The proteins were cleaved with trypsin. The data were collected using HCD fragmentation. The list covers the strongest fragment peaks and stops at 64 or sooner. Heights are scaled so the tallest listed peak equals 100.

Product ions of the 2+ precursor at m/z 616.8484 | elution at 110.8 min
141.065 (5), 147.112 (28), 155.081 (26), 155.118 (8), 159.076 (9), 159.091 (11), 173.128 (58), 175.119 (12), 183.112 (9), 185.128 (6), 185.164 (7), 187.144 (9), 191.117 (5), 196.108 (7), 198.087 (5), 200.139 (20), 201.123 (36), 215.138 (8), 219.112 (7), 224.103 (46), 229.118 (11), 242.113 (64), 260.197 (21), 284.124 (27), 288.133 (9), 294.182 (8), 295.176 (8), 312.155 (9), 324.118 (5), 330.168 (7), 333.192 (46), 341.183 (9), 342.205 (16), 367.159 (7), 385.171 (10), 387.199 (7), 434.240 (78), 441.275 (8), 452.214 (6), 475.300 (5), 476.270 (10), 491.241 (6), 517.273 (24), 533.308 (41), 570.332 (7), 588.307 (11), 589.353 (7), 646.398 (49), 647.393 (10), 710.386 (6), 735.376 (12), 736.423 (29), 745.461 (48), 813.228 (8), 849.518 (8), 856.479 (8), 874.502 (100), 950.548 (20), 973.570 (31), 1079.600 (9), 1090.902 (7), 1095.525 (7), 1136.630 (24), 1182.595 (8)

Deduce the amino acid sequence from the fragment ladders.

The 2+ precursor ion, m/z 616.8484, has neutral mass 1231.682 Da.

The y-ion series, read from the C-terminus, with a start of 19.018 (water plus a proton):
y1 147.112: +128.094 = K
y2 333.192: +186.080 = W
y3 434.240: +101.048 = T
y4 533.308: +99.068 = V
y5 646.398: +113.090 = L/I
y6 745.461: +99.063 = V
y7 874.502: +129.041 = E
y8 973.570: +99.068 = V
MH+ - last y ion: 259.12 = a gap consistent with K + M

What the steps support is [259.12]VEVLVTWK; they leave the rest open. Each L may be isoleucine.

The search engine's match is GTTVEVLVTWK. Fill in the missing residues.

- GTT: calculated 259.117, observed 259.12
Peptide mass: 1231.681 Da (calculated).

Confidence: 0.99
Fragment annotation:
- b2-H2O, 141.065
- y1, 147.112
- b2, 159.076
- imm W, 159.091
- internal TV-CO, 173.128
- internal TV-H2O, 183.112
- internal TV, 201.123
- internal VE, 229.118
- b3-H2O, 242.113
- internal TW, 288.133
- internal TVE-H2O, 312.155
- internal TVE, 330.168
- y2, 333.192
- b4-H2O, 341.183
- internal EVL, 342.205
- internal VTW, 387.199
- y3, 434.240
- y4, 533.308
- y5, 646.398
- y6, 745.461
- y7, 874.502
- y8, 973.570